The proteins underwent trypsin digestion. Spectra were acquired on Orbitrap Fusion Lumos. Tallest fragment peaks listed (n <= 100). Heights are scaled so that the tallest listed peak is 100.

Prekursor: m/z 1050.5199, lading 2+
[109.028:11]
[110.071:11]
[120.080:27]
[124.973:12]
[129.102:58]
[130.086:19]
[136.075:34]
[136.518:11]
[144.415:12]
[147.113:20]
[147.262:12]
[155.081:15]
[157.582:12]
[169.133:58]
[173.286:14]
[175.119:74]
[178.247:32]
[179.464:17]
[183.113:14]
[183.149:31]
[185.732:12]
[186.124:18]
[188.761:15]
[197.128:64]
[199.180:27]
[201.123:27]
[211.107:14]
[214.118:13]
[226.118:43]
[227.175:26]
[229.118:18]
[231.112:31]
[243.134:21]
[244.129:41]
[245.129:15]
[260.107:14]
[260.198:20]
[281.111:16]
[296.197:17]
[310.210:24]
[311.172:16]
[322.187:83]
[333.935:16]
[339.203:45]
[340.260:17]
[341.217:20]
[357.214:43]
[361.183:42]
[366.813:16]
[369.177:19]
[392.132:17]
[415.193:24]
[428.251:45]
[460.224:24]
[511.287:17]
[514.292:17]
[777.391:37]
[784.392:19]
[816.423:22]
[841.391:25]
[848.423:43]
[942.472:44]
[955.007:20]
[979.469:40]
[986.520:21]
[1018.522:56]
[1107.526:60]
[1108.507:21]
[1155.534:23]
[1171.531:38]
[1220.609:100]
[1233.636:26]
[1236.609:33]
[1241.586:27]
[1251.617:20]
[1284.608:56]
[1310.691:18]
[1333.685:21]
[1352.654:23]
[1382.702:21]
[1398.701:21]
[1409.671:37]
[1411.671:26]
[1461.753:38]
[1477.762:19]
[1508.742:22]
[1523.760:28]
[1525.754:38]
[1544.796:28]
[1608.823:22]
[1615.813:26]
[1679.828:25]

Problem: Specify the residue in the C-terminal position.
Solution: R (arginine).

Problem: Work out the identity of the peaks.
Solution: 175.119 = y1+ +R, 361.183 = y3+ +GE, 841.391 = y7+, 1171.531 = y10+ +QMA, 1284.608 = y11+ +I, 1525.754 = y13+ +QI, 244.129 = b2+ +DK, 357.214 = b3+ +L, 428.251 = b4+ +A, 816.423 = b7+ +M(+15.99)QI, 777.391 = y7-CH4SO+, 848.423 = y8-CH4SO+, 979.469 = y9-CH4SO+, 1107.526 = y10-CH4SO+, 1220.609 = y11-CH4SO+, 1461.753 = y13-CH4SO+, 1679.828 = y15-CH4SO+, 226.118 = b2-H2O+, 339.203 = b3-H2O+, 511.287 = b5-CH4SO+, 1018.522 = precursor-CH4SO++, 260.107 = int(MAG), 460.224 = int(LAM(+15.99)Q), 136.075 = immonium Y

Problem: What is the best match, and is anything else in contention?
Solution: DKLAM(+15.99)QIIQMAGM(+15.99)YLGER [probable, 90%] or DKLAM(+15.99)QIIQM(+15.99)AGMYLGER [unlikely, 10%]